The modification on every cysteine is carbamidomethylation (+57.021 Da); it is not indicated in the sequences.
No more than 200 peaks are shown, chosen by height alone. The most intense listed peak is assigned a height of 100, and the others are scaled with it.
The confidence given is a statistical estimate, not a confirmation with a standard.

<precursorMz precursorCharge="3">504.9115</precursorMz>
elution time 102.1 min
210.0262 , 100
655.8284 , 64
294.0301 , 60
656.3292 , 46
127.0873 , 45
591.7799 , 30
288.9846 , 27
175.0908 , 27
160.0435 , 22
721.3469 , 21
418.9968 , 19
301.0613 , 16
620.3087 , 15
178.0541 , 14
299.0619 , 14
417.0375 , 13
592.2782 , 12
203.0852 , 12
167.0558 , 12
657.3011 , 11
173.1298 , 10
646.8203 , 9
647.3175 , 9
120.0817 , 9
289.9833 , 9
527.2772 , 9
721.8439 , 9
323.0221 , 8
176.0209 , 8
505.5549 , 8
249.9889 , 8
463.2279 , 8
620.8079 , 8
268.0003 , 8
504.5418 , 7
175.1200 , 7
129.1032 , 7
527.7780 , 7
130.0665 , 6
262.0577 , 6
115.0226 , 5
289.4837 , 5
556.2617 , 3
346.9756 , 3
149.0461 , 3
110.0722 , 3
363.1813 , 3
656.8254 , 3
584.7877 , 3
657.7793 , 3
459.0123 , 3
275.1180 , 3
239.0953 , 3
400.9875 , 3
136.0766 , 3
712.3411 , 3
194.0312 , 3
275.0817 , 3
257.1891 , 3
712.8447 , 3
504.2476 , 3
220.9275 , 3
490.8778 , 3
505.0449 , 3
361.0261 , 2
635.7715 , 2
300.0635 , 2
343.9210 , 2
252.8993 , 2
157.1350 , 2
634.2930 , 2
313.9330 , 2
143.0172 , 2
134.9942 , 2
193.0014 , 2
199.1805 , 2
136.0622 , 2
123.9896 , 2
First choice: AMAADQSAPRGFYK (tentative)
Identified fragments:
| m/z | ion |
|---|---|
| 120.0817 | F immonium |
| 129.1032 | y1-18 |
| 136.0766 | Y immonium |
| 175.0908 | a2 |
| 203.0852 | b2 |
| 527.2772 | y9^2+ |
| 527.7780 | y9^2+ iso1 |
| 584.7877 | y10^2+ |
| 620.3087 | y11^2+ |
| 620.8079 | y11^2+ iso1 |
| 646.8203 | y12-18^2+ |
| 647.3175 | y12-18^2+ iso1 |
| 655.8284 | y12^2+ |
| 656.3292 | y12^2+ iso1 |
| 656.8254 | y12^2+ iso2 |
| 712.3411 | y13-18^2+ |
| 712.8447 | y13-18^2+ iso1 |
| 721.3469 | y13^2+ |
| 721.8439 | y13^2+ iso1 |

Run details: Enzyme used for proteolysis: trypsin. MS instrument: Q Exactive.